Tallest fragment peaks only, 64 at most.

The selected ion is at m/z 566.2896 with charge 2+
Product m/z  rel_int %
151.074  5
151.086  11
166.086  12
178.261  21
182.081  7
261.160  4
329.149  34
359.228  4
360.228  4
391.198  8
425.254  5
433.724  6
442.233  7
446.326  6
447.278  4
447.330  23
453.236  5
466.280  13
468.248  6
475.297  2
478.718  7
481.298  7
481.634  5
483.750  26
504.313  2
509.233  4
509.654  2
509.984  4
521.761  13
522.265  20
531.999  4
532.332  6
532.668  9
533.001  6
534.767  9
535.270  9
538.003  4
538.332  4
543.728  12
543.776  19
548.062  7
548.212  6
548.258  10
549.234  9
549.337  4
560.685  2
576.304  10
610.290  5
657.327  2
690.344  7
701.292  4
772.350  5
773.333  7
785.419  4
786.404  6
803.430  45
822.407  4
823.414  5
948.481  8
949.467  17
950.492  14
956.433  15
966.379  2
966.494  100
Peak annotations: 166.086: y1; 261.160: b2; 329.149: y2; 360.228: b3; 391.198: int. NLY; 442.233: y3; 576.304: b5; 657.327: y5; 690.344: b6; 772.350: y6; 785.419: b7-H2O; 786.404: b7-NH3; 803.430: b7; 948.481: b8-H2O; 949.467: b8-NH3; 966.494: b8
Rank 1: IFVDTNLYF
Estimated confidence: near certain
Modified residues: none
Formula: C56H78N10O15
Explained intensity: 42%
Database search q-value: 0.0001
Order taken from the database: I1-F2

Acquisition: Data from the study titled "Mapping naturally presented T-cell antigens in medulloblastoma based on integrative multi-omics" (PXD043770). Taxon: Homo sapiens. No protease was used to prepare these peptides. Instrument: Orbitrap Fusion Lumos; fragmentation: CID.